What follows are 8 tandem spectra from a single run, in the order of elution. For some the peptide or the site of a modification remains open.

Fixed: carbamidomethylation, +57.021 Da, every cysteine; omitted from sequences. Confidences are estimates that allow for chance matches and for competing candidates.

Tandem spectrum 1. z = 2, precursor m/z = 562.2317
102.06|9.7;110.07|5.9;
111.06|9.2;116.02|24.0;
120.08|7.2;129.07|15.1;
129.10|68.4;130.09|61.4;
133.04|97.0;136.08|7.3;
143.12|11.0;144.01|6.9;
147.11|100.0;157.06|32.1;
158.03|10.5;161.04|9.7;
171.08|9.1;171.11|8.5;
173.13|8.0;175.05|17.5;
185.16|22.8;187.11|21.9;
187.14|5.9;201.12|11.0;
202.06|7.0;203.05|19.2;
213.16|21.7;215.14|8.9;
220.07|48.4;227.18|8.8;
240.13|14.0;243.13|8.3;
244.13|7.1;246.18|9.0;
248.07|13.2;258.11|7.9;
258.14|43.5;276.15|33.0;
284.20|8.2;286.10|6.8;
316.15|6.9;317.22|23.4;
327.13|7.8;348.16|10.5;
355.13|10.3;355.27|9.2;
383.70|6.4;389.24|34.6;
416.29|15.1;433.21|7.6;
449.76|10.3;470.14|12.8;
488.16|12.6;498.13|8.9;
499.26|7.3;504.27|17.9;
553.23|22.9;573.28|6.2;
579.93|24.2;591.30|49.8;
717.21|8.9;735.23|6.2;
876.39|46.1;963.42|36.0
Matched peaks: imm(E) (102.06), y1-18 (129.10), y1-17 (130.09), a1 (133.04), y1 (147.11), internal-LE-28 (215.14), a2 (220.07), internal-LE (243.13), b2 (248.07), y2-18 (258.14), y2 (276.15), internal-D[Dehydrated]ST (286.10), internal-SDL (316.15), y3 (389.24), y4 (504.27), prec-18^2+ (553.23), y5-18 (573.28), y5 (591.30), b7-18 (717.21), b7 (735.23), y8 (876.39), y9 (963.42)
Suggested sequence: CSD[Dehydrated]STSDLEK (confidence 40%); or CSDS[Dehydrated]TSDLEK (confidence 25%); or CSDST[Dehydrated]SDLEK (confidence 15%); or CSDSTS[Dehydrated]DLEK (confidence 5%)
The site of the modification is ambiguous.
Measured neutral mass: 1122.449 Da

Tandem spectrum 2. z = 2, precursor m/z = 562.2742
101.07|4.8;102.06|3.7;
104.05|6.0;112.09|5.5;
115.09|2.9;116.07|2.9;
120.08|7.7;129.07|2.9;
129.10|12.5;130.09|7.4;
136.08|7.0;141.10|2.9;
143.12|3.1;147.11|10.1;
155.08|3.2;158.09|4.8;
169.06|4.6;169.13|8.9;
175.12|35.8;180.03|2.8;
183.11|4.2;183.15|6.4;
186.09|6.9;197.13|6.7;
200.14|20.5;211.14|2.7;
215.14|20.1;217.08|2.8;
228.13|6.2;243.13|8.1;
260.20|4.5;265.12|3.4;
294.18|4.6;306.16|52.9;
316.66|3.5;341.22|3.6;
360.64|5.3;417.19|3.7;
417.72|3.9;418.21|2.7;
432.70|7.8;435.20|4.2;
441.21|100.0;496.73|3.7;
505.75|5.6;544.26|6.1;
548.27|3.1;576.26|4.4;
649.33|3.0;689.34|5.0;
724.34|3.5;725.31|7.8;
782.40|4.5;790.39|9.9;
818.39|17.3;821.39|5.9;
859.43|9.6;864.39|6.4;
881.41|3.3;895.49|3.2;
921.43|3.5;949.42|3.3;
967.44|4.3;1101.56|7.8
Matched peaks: imm(E) (102.06), imm(M) (104.05), imm(R-17) (112.09), y1-17 (158.09), y1 (175.12), b2 (265.12), y2 (306.16), y3-18 (417.19), y3 (435.20), y8-18^2+ (496.73), b6 (689.34), a7 (790.39), b7 (818.39), y7 (859.43), a8 (921.43), b8 (949.42)
Suggested sequence: IEPVVEEMR + a sodium ion in place of a proton (+21.982 Da) (site open) (confidence 90%)
Measured neutral mass: 1122.534 Da

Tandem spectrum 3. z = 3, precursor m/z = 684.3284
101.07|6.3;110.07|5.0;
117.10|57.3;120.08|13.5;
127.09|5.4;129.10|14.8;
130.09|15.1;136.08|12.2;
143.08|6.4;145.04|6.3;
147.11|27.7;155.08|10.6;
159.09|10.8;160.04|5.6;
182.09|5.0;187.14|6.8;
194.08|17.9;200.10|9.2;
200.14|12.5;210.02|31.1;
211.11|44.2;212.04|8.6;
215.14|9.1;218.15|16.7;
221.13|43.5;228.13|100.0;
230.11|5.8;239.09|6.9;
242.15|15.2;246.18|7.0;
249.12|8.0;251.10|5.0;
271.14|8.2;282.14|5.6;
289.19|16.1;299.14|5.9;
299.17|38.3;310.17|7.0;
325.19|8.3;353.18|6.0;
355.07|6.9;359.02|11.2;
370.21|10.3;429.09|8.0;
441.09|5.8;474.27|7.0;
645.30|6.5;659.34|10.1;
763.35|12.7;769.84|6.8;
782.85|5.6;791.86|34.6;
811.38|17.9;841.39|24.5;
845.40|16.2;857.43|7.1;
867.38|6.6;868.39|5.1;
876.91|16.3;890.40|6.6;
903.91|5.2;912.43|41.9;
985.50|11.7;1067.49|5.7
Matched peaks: imm(Q) (101.07), internal-GP-28 (127.09), y1-18 (129.10), y1-17 (130.09), internal-AA (143.08), y1 (147.11), internal-GP (155.08), internal-QA (200.10), a2 (200.14), b2-17 (211.11), y2 (218.15), b2 (228.13), internal-AAV (242.15), internal-QAA (271.14), b3-17 (282.14), y3 (289.19), b3 (299.17), internal-AVGP (325.19), b4-17 (353.18), b4 (370.21), y5 (474.27), y7 (659.34), y15^2+ (763.35), y16-18^2+ (782.85), y16^2+ (791.86), y17^2+ (841.39), y18-17^2+ (868.39), y18^2+ (876.91), y19-17^2+ (903.91), y19^2+ (912.43), y11 (1067.49)
Suggested sequence: VQAAVGPMTESLGEGQGQAAK with a sodium ion in place of a proton (+21.982 Da); the site is not settled (confidence 90%)
Protein's organism: Salmo salar | Measured neutral mass: 2049.963 Da

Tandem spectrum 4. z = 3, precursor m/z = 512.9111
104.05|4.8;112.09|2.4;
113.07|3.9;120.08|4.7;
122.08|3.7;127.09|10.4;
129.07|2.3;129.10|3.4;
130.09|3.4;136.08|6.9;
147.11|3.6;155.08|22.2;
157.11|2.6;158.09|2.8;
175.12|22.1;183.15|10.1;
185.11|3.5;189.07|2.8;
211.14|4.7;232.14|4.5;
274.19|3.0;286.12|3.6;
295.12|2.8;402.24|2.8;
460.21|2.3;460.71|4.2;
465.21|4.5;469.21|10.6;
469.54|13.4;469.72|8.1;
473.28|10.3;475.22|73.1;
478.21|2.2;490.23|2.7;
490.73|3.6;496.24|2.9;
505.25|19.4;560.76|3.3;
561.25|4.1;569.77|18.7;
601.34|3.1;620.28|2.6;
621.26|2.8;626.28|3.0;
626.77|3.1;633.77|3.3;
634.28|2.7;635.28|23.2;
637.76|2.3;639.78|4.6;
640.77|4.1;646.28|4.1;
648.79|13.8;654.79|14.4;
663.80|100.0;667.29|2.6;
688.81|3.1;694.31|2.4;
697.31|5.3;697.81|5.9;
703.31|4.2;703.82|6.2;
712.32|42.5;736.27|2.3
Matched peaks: imm(M) (104.05), imm(R-17) (112.09), internal-PG-28 (127.09), internal-PG (155.08), y1-18 (157.11), y1-17 (158.09), y1 (175.12), a2 (183.15), internal-GM (189.07), b2 (211.14), y2 (274.19), internal-PGM (286.12), y3 (402.24), y4 (473.28), y13^3+ (475.22), y10-18^2+ (560.76), y10-17^2+ (561.25), y10^2+ (569.77), y5 (601.34), b6 (621.26), y11-18^2+ (626.28), y11-17^2+ (626.77), y11^2+ (635.28), y12-18^2+ (654.79), y12^2+ (663.80), y13-18^2+ (703.31), y13-17^2+ (703.82), y13^2+ (712.32)
Suggested sequence: IPGMEAPMSQAQVR with a sodium ion in place of a proton (+21.982 Da) (unlocalised) (confidence 90%)
Protein's organism: Salmo salar | Measured neutral mass: 1535.711 Da

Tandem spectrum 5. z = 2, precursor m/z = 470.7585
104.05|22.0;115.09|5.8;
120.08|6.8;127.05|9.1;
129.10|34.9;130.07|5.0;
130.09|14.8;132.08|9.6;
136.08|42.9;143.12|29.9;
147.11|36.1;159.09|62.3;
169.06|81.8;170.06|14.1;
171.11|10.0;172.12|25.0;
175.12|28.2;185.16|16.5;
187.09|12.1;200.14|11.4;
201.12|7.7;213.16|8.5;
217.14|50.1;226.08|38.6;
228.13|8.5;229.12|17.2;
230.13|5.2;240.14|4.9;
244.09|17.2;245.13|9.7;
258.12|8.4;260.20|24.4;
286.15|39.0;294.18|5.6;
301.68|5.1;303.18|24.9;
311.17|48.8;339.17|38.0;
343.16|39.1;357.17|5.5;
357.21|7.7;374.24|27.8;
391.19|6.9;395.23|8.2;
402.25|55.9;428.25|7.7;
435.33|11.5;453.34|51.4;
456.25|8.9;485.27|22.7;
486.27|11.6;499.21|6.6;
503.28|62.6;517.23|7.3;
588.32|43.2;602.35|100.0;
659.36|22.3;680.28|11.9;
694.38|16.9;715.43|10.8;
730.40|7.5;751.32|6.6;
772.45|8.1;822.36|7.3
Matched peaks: y1-18 (129.10), y1-17 (130.09), y1 (147.11), b2 (169.06), b3 (226.08), y2 (260.20), y5^2+ (301.68), a4 (311.17), b4 (339.17), internal-VEN (343.16), internal-ENL (357.17), y3-17 (357.21), y3 (374.24), internal-LVEN (456.25), y4-18 (485.27), y4 (503.28), y5 (602.35), y6 (715.43), y7 (772.45)
Suggested sequence: AD[Dehydrated]GLVENLK (confidence 90%)
Theoretical neutral mass: 939.5025 Da | Error: -0.1 ppm | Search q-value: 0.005 | Measured neutral mass: 939.502 Da

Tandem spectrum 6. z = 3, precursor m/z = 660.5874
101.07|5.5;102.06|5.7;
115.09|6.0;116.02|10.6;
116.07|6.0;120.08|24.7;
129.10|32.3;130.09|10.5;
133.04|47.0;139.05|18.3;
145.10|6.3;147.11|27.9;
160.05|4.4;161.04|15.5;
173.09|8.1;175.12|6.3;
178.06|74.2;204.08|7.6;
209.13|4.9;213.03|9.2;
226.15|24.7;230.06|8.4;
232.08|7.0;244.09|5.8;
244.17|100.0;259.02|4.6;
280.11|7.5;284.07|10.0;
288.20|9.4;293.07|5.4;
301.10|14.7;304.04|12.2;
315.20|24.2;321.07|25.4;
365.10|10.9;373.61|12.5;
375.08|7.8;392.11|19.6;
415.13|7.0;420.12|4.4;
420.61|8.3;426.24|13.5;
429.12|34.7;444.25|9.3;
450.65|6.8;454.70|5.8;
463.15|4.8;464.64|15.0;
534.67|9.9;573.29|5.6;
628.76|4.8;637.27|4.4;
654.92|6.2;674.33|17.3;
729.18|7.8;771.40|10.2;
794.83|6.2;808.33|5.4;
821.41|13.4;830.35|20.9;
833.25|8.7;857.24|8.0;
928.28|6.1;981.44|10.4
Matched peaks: imm(Q) (101.07), imm(E) (102.06), imm(F) (120.08), y1-18 (129.10), y1-17 (130.09), a1 (133.04), y1 (147.11), internal-CA-28 (204.08), y2-18 (226.15), internal-CA (232.08), internal-DQ (244.09), y2 (244.17), a2 (293.07), y3 (315.20), b2 (321.07), b3 (392.11), y4-18 (426.24), y4 (444.25), b4 (463.15), y5 (573.29), prec-17^3+ (654.92), y6 (674.33), b6 (729.18), y14^2+ (794.83), y7 (821.41), y15^2+ (830.35), b7 (857.24), b8 (928.28), y8 (981.44)
Suggested sequence: CCAAEDQAACFTEEAPK plus a sodium ion in place of a proton (+21.982 Da), site not determined (confidence 90%)
Measured neutral mass: 1978.740 Da

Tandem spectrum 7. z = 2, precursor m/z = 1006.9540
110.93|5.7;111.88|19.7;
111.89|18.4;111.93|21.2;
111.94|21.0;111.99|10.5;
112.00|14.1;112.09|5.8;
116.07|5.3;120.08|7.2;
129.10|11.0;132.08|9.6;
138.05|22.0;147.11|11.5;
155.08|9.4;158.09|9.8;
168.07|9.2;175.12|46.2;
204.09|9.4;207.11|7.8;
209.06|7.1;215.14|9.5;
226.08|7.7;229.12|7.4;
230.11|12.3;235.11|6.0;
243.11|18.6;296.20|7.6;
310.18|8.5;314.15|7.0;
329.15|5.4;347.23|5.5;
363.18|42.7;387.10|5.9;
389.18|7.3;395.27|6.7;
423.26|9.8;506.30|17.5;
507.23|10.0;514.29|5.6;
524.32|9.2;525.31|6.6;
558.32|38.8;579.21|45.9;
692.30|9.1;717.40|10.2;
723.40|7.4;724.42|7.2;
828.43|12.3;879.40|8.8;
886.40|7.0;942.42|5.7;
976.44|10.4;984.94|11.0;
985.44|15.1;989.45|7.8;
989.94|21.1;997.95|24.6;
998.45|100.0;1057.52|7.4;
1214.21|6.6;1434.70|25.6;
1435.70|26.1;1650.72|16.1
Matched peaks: imm(R-17) (112.09), y1-17 (158.09), y1 (175.12), b2-17 (226.08), b2 (243.11), b3 (314.15), internal-QAE (329.15), y3 (363.18), b5 (579.21), b6 (692.30), y8 (879.40), prec-18^2+ (997.95), prec-17^2+ (998.45), y13 (1434.70), y13 isotope (1435.70)
Suggested sequence: NQAQDLSQQVSTQAEGMR, carrying a sodium ion in place of a proton (+21.982 Da) at an undetermined site (confidence 40%)
Measured neutral mass: 2011.893 Da

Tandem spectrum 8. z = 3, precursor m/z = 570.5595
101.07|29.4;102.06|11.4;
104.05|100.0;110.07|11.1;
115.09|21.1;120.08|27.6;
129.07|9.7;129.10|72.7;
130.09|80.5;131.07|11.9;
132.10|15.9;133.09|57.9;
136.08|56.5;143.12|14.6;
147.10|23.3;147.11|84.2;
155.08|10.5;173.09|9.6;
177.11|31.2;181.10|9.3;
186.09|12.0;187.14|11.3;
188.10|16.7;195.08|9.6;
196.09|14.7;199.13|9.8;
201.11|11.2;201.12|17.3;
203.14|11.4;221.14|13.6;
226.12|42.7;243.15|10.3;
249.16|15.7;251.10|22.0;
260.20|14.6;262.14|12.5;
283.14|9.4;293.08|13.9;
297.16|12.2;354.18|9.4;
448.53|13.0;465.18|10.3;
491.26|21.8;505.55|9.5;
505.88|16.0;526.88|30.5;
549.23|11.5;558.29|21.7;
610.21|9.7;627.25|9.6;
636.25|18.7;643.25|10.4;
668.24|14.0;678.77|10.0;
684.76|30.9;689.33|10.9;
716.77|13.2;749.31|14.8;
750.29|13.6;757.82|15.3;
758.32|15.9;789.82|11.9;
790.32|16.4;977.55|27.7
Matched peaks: imm(Q) (101.07), imm(M) (104.05), imm(F) (120.08), y1-18 (129.10), y1-17 (130.09), y1 (147.11), a2 (201.11), y2 (262.14), internal-PQA (297.16), y14^3+ (526.88), prec-64^3+ (549.23), y12-18^2+ (668.24), y7-64 (689.33), y14-64^2+ (757.82), y14-64^2+ isotope (758.32), y14^2+ (789.82), y14^2+ isotope (790.32)
Suggested sequence: MPQASFQEM[Oxidation]GGMVDK + a calcium ion in place of two protons (+37.947 Da) (site open) (confidence 20%); or MPQASFQEMGGM[Oxidation]VDK and a calcium ion in place of two protons (+37.947 Da), position not fixed by the fragments (confidence 10%)
The site of the modification is ambiguous.
Measured neutral mass: 1708.657 Da

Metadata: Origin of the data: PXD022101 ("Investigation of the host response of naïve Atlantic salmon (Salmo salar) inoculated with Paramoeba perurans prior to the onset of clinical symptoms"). Sample from Salmo salar. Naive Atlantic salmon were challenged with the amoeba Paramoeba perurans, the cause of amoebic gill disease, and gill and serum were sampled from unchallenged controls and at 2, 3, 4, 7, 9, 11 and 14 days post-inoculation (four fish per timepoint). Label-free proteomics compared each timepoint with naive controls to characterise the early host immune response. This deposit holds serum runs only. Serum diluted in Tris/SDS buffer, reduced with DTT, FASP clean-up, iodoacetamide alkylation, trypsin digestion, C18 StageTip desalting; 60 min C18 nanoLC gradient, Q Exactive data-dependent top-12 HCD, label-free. Experimental condition: material: blood serum. Digestion: trypsin. Instrument and fragmentation method: Q Exactive, HCD.